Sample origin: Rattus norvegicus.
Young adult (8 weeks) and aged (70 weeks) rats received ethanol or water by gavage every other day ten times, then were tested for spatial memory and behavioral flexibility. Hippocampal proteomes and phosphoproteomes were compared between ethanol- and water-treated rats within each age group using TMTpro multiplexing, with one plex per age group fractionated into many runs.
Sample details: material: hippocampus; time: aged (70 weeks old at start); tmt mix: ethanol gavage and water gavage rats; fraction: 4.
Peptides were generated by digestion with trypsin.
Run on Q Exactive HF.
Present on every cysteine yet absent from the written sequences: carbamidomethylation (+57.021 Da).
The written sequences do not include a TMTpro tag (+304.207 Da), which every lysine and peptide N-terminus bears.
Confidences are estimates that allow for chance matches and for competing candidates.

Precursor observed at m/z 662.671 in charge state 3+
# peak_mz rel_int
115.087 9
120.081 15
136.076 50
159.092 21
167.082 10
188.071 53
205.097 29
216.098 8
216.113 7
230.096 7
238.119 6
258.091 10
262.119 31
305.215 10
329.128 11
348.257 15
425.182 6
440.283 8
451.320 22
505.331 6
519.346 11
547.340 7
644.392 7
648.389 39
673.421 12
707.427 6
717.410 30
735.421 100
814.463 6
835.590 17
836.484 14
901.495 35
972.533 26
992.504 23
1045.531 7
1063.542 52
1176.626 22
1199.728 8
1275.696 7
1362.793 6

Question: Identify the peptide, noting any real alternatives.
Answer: {"LTESPCALVASQYGW": "99%"}

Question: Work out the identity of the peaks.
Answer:
205.097 → y1+
262.119 → y2+
425.182 → y3+
519.346 → b2+
648.389 → b3+
735.421 → b4+
992.504 → b6+
1063.542 → b7+
1176.626 → b8+
1275.696 → b9+
717.410 → b4-H2O+
814.463 → b5-H2O+
1045.531 → b7-H2O+
707.427 → a4+
216.098 → int(SQ)
230.096 → int(PC-CO)
258.091 → int(PC)
329.128 → int(PCA)
136.076 → immonium Y
159.092 → immonium W
305.215 → intact tag